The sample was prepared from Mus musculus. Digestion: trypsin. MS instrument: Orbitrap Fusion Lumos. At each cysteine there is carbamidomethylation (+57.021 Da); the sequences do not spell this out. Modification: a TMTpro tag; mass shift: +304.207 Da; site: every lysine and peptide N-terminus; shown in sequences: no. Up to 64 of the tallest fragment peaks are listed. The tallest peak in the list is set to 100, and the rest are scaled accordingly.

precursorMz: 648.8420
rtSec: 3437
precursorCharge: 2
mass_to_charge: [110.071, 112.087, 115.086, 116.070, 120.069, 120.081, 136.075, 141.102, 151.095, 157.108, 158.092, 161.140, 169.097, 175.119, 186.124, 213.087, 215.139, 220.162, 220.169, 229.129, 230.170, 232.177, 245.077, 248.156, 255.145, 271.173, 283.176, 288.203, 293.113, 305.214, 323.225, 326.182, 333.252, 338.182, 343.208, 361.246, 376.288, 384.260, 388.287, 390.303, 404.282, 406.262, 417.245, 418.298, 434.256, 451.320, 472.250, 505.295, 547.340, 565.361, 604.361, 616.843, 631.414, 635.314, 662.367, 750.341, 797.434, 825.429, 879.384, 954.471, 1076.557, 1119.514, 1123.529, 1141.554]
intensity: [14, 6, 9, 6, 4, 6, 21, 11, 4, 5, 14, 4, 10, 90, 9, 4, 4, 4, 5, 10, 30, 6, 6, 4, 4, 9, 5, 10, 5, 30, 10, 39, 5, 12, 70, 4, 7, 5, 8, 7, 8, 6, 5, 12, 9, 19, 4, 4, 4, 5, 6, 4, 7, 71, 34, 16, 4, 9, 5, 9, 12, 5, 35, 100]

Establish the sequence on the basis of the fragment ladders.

The precursor ion (m/z 648.8420, charge 2+) has a neutral mass of 1295.669 Da.

y ladder as read from the C-terminus, with water plus a proton (19.018) as the base:
y1 175.119: +156.101 = R
y3 343.208: +168.089 = tentatively A + P, order unknown
y4 472.250: +129.042 = E
y5 635.314: +163.064 = Y
y6 750.341: +115.027 = D
y7 879.384: +129.043 = E
From the final y ion to the full peptide (MH+): 417.29 = L/I with the terminal +304.21

In the b series, reading runs from the N-terminus and begins at a proton (1.007):
b1 418.298: +417.291 = L/I with the terminal +304.21
b2 547.340: +129.042 = E
b3 662.367: +115.027 = D
b4 825.429: +163.062 = Y
b5 954.471: +129.042 = E
Last b ion to whole peptide (MH+, less water): 324.20 = a stretch that the mass alone does not identify

The steps fix LEDYE<168.089>R, where a mass stands for residues that they leave open. Any L could be I.

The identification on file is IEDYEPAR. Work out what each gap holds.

168.089: PA, 168.090 by calculation
Calculated mass 1295.668 Da; observed 1295.669 Da.

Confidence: very high, 99%
Ions assigned: 112.087 -> imm(R-17) | 136.075 -> imm(Y) | 141.102 -> PA-28 internal | 157.108 -> y1-18 | 158.092 -> y1-17 | 169.097 -> PA internal | 175.119 -> y1 | 229.129 -> y2-17 | 245.077 -> ED internal | 293.113 -> YE internal | 305.214 -> whole tag | 326.182 -> y3-17 | 343.208 -> y3 | 390.303 -> a1 | 418.298 -> b1 | 472.250 -> y4 | 547.340 -> b2 | 635.314 -> y5 | 662.367 -> b3 | 750.341 -> y6 | 797.434 -> a4 | 825.429 -> b4 | 879.384 -> y7 | 954.471 -> b5